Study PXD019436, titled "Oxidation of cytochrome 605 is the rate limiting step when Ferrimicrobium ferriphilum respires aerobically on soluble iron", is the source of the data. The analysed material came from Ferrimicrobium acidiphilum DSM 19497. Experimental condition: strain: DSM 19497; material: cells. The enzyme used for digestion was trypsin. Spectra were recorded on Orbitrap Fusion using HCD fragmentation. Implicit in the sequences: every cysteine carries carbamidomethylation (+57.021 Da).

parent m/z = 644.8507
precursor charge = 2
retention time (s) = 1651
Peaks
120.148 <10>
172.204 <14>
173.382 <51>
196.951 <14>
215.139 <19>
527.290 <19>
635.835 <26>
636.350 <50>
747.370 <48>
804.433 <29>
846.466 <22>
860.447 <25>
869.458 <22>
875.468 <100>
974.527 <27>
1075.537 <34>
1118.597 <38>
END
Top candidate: VASGVADVCIVAK 90%
Calculated monoisotopic mass: 1287.6857 Da
Intensity explained: 40%
Backbone bonds with an ion: 4 of 12
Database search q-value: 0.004
Protein match: Citramalate synthase (leuA2, A0A0D8FW24)
Taxon: Ferrimicrobium acidiphilum
Neutral mass: 1287.687 Da
Cleavage: one end was not made by the enzyme
Order not shown by the fragments: V1-A2, S3-G4, D7-K13
Peak assignments: 635.835 (precursor-H2O++), 804.433 (y7+), 875.468 (y8+), 974.527 (y9+), 1118.597 (y11+)